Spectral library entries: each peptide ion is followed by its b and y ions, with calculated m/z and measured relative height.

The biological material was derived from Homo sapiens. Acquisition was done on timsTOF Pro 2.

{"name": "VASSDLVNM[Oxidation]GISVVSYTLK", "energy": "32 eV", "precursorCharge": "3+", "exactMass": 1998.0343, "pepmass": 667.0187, "msms": [[460.204, 999, "b5"], [896.509, 951, "y8"], [809.477, 770, "y7"], [524.308, 674, "y4"], [710.408, 674, "y6"], [770.426, 578, "y14(2+)"], [786.399, 554, "b8"], [1009.593, 470, "y9"], [990.456, 373, "b10"], [1327.693, 361, "y12"], [672.356, 265, "b7"], [611.340, 120, "y5"]]}

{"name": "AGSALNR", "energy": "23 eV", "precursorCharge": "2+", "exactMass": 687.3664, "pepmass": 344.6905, "msms": [[473.283, 999, "y4"], [402.246, 978, "y3"], [617.337, 780, "y6"], [560.315, 446, "y5"], [289.162, 232, "y2"]]}

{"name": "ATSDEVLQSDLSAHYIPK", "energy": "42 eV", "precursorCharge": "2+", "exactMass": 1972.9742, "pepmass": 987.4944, "msms": [[1130.584, 999, "y10"], [504.194, 837, "b5"], [603.262, 780, "b6"], [716.346, 761, "b7"], [1258.643, 676, "y11"], [520.313, 561, "y4"], [657.372, 495, "y5"], [815.441, 409, "y7"], [1046.464, 409, "b10"], [375.151, 390, "b4"], [1043.552, 323, "y9"], [844.405, 285, "b8"], [244.166, 266, "y2"], [928.525, 238, "y8"], [357.250, 228, "y3"], [1159.548, 219, "b11"], [1371.727, 200, "y12"], [931.437, 190, "b9"], [728.409, 105, "y6"]]}

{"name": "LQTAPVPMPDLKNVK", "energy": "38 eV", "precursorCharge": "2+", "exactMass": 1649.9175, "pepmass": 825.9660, "msms": [[242.150, 999, "b2"], [343.198, 979, "b3"], [1237.697, 918, "y11"], [610.356, 785, "b6"], [414.235, 703, "b4"], [511.287, 662, "b5"], [1050.529, 622, "b10"], [1041.576, 550, "y9"], [838.449, 500, "b8"], [1140.645, 500, "y10"], [601.403, 469, "y5"], [944.523, 469, "y8"], [360.224, 398, "y3"], [813.483, 357, "y7"], [1504.819, 336, "b14"], [1409.782, 214, "y13"], [1308.734, 204, "y12"], [1163.613, 102, "b11"]]}

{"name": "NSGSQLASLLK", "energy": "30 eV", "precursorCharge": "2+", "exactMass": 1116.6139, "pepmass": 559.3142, "msms": [[531.350, 999, "y5"], [916.546, 979, "y9"], [859.525, 517, "y8"], [460.313, 472, "y4"], [644.434, 455, "y6"], [772.493, 372, "y7"], [658.315, 355, "b7"], [346.136, 303, "b4"], [260.197, 251, "y2"], [745.348, 241, "b8"], [259.104, 190, "b3"], [1003.578, 186, "y10"], [587.278, 179, "b6"], [858.432, 179, "b9"], [474.194, 172, "b5"], [373.281, 134, "y3"]]}

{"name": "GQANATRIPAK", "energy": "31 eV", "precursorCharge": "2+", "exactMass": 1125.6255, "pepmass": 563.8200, "msms": [[812.437, 999, "b8"], [756.473, 931, "y7"], [941.553, 775, "y9"], [699.353, 734, "b7"], [870.516, 632, "y8"], [428.287, 523, "y4"], [315.203, 435, "y3"], [584.388, 421, "y5"], [371.167, 326, "b4"], [442.204, 326, "b5"], [685.436, 299, "y6"], [980.527, 163, "b10"]]}

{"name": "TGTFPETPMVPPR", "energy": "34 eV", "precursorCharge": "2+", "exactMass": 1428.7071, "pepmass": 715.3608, "msms": [[369.224, 999, "y3"], [696.386, 900, "y6"], [1023.529, 900, "y9"], [407.193, 591, "b4"], [962.429, 570, "b9"], [260.124, 542, "b3"], [633.288, 436, "b6"], [272.172, 408, "y2"], [1061.497, 359, "b10"], [1170.598, 359, "y10"], [926.476, 324, "y8"], [797.434, 246, "y7"], [468.293, 169, "y4"], [734.336, 148, "b7"]]}

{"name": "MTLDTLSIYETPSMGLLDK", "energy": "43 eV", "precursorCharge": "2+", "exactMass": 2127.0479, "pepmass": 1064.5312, "msms": [[860.455, 999, "y8"], [961.502, 973, "y9"], [675.338, 887, "b6"], [1268.608, 801, "b11"], [1453.724, 740, "y13"], [676.370, 732, "y6"], [545.329, 655, "y5"], [262.140, 603, "y2"], [1038.518, 542, "b9"], [875.454, 525, "b8"], [1090.545, 508, "y10"], [461.206, 482, "b4"], [1167.560, 431, "b10"], [562.254, 422, "b5"], [763.402, 388, "y7"], [1366.692, 388, "y12"], [1253.608, 301, "y11"], [1640.755, 250, "b15"], [375.224, 233, "y3"], [762.370, 190, "b7"]]}

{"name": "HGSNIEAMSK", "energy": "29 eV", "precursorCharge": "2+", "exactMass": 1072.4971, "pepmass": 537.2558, "msms": [[709.326, 999, "b7"], [936.445, 736, "y9"], [638.289, 734, "b6"], [509.247, 645, "b5"], [840.367, 590, "b8"], [436.222, 495, "y4"], [927.399, 398, "b9"], [234.145, 387, "y2"], [879.424, 365, "y8"], [365.185, 320, "y3"], [282.120, 221, "b3"], [565.265, 206, "y5"], [792.392, 195, "y7"], [396.163, 144, "b4"], [678.349, 93, "y6"]]}

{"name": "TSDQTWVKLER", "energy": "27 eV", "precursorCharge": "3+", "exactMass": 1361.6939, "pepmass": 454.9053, "msms": [[830.488, 999, "y6"], [631.330, 633, "y10(2+)"], [545.341, 595, "y4"], [644.409, 557, "y5"], [587.814, 541, "y9(2+)"], [417.246, 487, "y3"], [530.301, 360, "y8(2+)"], [466.272, 344, "y7(2+)"], [931.536, 255, "y7"], [304.162, 213, "y2"], [533.220, 210, "b5"], [415.748, 197, "y6(2+)"], [322.708, 178, "y5(2+)"], [1059.547, 178, "b9"], [432.173, 162, "b4"], [1059.595, 108, "y8"], [719.299, 73, "b6"], [818.368, 35, "b7"], [1174.621, 35, "y9"]]}

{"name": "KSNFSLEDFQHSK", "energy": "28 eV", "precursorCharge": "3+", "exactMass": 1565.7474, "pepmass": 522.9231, "msms": [[502.246, 999, "y8(2+)"], [477.246, 804, "b4"], [761.358, 517, "y6"], [1068.500, 466, "b9"], [676.318, 440, "y11(2+)"], [564.278, 432, "b5"], [921.431, 423, "b8"], [1090.516, 415, "y9"], [890.400, 372, "y7"], [677.362, 330, "b6"], [646.331, 195, "y5"], [371.204, 102, "y3"], [719.833, 102, "y12(2+)"], [1237.585, 85, "y10"]]}

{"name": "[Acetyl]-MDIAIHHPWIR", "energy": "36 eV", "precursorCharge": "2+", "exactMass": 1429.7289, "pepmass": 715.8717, "msms": [[402.169, 999, "b3"], [571.335, 965, "y4"], [708.394, 844, "y5"], [723.349, 614, "b6"], [473.206, 587, "b4"], [860.408, 500, "b7"], [845.453, 452, "y6"], [288.203, 419, "y2"], [1029.574, 304, "y8"], [1256.625, 169, "b10"], [958.537, 74, "y7"], [586.291, 67, "b5"]]}